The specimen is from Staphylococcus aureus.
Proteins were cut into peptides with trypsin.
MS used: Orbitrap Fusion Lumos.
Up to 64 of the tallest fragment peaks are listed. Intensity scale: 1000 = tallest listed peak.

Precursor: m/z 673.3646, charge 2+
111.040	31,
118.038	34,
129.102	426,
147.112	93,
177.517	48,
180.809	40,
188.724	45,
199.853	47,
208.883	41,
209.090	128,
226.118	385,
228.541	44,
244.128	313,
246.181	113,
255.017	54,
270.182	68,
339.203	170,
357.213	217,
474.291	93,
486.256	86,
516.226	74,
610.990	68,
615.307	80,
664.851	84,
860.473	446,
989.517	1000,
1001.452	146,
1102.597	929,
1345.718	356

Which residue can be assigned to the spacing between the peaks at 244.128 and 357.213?
Delta = 113.085; match: leucine or isoleucine (L/I) (residue mass 113.084).

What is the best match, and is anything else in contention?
{"DKIEGSLEEVVK": "99%"}

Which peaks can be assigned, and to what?
989.517 y9, 1102.597 y10, 860.473 y8, 129.102 y1-H2O, 226.118 b2-H2O, 1345.718 precursor, 244.128 b2, 357.213 b3, 339.203 b3-H2O, 246.181 y2, 147.112 y1, 474.291 y4, 486.256 b4, 664.851 precursor-NH3++

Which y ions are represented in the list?
y1, y2, y4, y8, y9 and y10.

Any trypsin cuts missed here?
The enzyme failed to cut after K2, giving a count of 1.